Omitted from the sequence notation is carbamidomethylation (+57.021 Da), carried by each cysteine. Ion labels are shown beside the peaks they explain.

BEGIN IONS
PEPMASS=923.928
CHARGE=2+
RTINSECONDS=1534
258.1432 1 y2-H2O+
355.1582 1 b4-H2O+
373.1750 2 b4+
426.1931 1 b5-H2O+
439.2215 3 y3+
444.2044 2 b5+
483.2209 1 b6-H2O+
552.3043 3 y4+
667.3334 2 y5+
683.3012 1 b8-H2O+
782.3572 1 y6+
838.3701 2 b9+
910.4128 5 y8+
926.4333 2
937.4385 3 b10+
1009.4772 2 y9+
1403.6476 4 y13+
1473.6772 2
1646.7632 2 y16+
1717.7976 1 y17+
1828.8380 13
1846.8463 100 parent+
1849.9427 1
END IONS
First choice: EATAAGAEHVGADDLYEK (very strong)
Modified residues: none; Share of listed intensity explained: 89%; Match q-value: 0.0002; Neutral mass: 1845.841 Da; Order not shown by the fragments: T3-A4, G6-H9, G11-A12, Y16-K18

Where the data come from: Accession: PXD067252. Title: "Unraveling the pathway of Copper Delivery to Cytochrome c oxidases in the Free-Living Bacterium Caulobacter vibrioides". The analysed material came from Caulobacter vibrioides NA1000. Experimental condition: strain: NA1000; material: whole cells. The proteins were cleaved with trypsin. Spectra were acquired on timsTOF Pro.